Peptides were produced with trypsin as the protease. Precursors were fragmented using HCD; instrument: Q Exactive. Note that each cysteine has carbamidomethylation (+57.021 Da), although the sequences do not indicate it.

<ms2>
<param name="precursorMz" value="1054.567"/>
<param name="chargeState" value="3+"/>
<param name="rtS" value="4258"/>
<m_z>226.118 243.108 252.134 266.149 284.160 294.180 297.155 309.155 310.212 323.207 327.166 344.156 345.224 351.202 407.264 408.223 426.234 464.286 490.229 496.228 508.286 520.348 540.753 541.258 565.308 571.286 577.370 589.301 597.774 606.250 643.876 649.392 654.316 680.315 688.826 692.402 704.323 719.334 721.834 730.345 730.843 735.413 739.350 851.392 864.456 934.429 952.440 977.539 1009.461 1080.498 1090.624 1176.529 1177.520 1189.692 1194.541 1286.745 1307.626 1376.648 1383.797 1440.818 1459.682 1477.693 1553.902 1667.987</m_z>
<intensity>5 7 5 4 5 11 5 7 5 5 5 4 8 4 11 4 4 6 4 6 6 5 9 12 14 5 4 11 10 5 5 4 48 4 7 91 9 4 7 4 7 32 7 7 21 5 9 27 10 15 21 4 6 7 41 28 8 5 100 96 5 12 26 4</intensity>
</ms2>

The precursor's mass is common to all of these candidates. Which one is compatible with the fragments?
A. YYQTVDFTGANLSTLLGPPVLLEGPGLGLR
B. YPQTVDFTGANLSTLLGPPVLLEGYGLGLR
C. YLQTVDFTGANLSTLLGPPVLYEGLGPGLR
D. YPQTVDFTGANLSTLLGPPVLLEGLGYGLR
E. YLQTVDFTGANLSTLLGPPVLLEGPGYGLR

D, peptide YPQTVDFTGANLSTLLGPPVLLEGLGYGLR. b and y ion matches: 1 for A, 21 for B, 1 for C, 23 for D and 3 for E.

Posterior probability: 0.95
Peak assignments: 1383.797: y13+; 1440.818: y14+; 692.402: y13++; 1194.541: b11+; 735.413: y7+; 1286.745: y12+; 977.539: y9+; 1553.902: y15+; 864.456: y8+; 1090.624: y10+; 1080.498: b10+; 565.308: y5+; 541.258: int(PQTVD); 1477.693: b14-H2O+; 589.301: b5+; 294.180: int(PPV); 407.264: int(PPVL); 1009.461: b9+; 952.440: b8+; 704.323: b6+; 345.224: y3+; 1307.626: b12+; 851.392: b7+; 1189.692: y11+; 243.108: int(GAN); 309.155: int(PQT-H2O); 1177.520: b11-NH3+; 508.286: y4+; 934.429: b8-H2O+; 226.118: int(PQ); 252.134: int(GPP); 310.212: int(PVL); 1376.648: b13-H2O+; 327.166: int(PQT); 643.876: y12++; 520.348: int(PPVLL); 571.286: b5-H2O+; 344.156: int(TGAN); 426.234: int(PQTV); 351.202: int(GPPV); 649.392: int(PPVLLE); 1176.529: b11-H2O+; 490.229: b4+